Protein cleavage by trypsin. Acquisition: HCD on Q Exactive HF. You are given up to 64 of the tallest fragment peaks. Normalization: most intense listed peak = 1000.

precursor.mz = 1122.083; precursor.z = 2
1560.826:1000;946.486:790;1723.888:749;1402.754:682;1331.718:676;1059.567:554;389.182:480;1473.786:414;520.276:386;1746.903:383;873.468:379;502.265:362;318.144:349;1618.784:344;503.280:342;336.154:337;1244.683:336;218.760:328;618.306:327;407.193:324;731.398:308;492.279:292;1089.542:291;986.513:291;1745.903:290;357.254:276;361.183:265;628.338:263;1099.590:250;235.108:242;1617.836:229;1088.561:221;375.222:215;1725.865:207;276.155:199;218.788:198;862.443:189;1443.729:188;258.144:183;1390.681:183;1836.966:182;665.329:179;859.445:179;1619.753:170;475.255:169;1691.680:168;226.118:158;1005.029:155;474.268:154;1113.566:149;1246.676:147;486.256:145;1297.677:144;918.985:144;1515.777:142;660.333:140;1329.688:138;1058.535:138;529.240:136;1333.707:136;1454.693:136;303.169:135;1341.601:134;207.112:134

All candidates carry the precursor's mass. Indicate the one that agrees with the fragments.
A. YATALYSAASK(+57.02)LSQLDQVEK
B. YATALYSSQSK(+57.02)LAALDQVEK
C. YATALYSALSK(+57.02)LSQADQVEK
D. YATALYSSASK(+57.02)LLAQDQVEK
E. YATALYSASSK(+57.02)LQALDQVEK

A fits best. Per candidate, the matched b and y ions number 23 for A, 17 for B, 16 for C, 15 for D and 17 for E.

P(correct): 90%
Fragment matches: 1560.826 [y14], 946.486 [y8], 1723.888 [y15], 1402.754 [y12], 1331.718 [y11], 1059.567 [y9], 389.182 [b4-H2O], 1473.786 [y13], 520.276 [b5], 502.265 [b5-H2O], 318.144 [b3-H2O], 503.280 [y4], 336.154 [b3], 1244.683 [y10], 618.306 [y5], 407.193 [b4], 731.398 [y6], 492.279 [a5], 235.108 [b2], 375.222 [y3], 276.155 [y2], 862.443 [y15++], 258.144 [y2-H2O], 1836.966 [y16], 665.329 [b6-H2O], 859.445 [y7], 1005.029 [y18++], 1113.566 [prec-NH3++], 486.256 [y4-NH3], 1297.677 [b12], 918.985 [y16++], 207.112 [a2]